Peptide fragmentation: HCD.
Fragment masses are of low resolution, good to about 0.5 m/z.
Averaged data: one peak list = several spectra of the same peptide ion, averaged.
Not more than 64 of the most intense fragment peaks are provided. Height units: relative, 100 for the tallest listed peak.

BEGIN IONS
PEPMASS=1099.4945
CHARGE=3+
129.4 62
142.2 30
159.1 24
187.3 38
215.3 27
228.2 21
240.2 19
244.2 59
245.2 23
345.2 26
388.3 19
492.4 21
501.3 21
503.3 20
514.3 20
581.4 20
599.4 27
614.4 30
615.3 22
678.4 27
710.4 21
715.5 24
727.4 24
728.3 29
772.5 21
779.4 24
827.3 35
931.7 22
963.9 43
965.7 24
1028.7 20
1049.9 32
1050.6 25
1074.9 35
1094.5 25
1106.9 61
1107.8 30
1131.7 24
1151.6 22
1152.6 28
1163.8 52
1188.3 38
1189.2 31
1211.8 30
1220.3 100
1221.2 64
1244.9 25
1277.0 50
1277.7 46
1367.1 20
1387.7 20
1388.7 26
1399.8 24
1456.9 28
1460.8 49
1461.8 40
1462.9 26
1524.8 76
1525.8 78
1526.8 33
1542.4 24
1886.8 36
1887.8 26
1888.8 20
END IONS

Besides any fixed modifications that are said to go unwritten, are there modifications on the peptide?
Yes - oxidation on M26.

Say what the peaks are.
244.2 y(2) +PK, 345.2 y(3) +T, 492.4 y(4) +M(+15.99), 678.4 y(5) +W, 779.4 y(6) +T, 1094.5 y(8) +EW, 1151.6 y(9) +G, 1524.8 y(12) +PEF, 963.9 y(16)++, 1049.9 y(18)++ +GD, 1106.9 y(19)++ +N, 1220.3 y(21)++ +NL, 1277.0 y(22)++ +I, 215.3 b(2) +LT, 501.3 b(5) +GND, 727.4 b(7)-H2O, 728.3 b(7)-NH3, 187.3 a(2), 965.7 y(7) or y(25)-NH3+++, 159.1 imm. W, 1525.8 y(12) iso1

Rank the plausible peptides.
LTGNDDEINLNGDGSEKPEFGEWTWM(+15.99)TPK, probability 98%

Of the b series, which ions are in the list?
b2 and b5.

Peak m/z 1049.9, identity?
What appears at m/z 1049.9 is y(18)++, namely the last 18 residues (GDGSEKPEFGEWTWMTPK), charge 2+.

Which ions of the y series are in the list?
y2, y3, y4, y5, y6, y8, y9, y12, y16, y18, y19, y21 and y22.